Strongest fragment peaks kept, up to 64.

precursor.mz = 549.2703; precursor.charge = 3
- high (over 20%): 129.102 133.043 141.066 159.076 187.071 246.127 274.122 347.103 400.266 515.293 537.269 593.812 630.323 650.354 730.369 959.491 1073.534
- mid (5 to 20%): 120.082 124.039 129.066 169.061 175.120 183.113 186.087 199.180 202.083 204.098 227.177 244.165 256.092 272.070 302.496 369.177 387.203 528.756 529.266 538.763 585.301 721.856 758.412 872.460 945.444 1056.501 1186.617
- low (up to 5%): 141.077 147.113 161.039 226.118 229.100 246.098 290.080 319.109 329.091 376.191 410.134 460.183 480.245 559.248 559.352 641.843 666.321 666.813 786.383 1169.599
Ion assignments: 147.113 (y1), 244.165 (y2), 400.266 (y3), 515.293 (y4), 630.323 (y5), 758.412 (y6), 872.460 (y7), 959.491 (y8), 480.245 (y8^2+), 1073.534 (y9), 537.269 (y9^2+), 1186.617 (y10), 593.812 (y10^2+), 650.354 (y11^2+), 730.369 (y12^2+), 187.071 (b2), 347.103 (b3), 460.183 (b4), 129.102 (y1-18), 1056.501 (y9-17), 528.756 (y9-17^2+), 1169.599 (y10-17), 585.301 (y10-17^2+), 641.843 (y11-17^2+), 721.856 (y12-17^2+), 786.383 (y13-17^2+), 169.061 (b2-18), 329.091 (b3-18), 159.076 (a2), 319.109 (a3), 199.180 (int II-28), 202.083 (int NS), 227.177 (int II), 246.127 (int C[+57.0215]I-28), 274.122 (int C[+57.0215]I), 290.080 (int Q[+0.9840]C[+57.0215]), 387.203 (int C[+57.0215]II), 133.043 (imm(C(cam)))
Best candidate: GQ[+0.9840]C[+57.0215]IINSNKDDRPK [98%]
Formula: C66H112N22O25S; Theoretical neutral mass: 1644.7890 Da; Error: +0.1 ppm; Share of listed intensity explained: 81%; Cleavages seen: 12 of 13; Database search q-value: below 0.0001; From protein: Afamin (AFM, P43652); Species: Homo sapiens; Residues whose order the peaks leave open: G1-Q2

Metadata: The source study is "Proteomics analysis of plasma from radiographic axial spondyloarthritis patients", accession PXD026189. In terms of species, the sample is from Homo sapiens. Sample conditions: material: depleted plasma; treatment: adalimumab; clinical group: axial spondyloarthritis, non-responder. Proteolysis was carried out with trypsin. Acquisition was done on Q Exactive HF.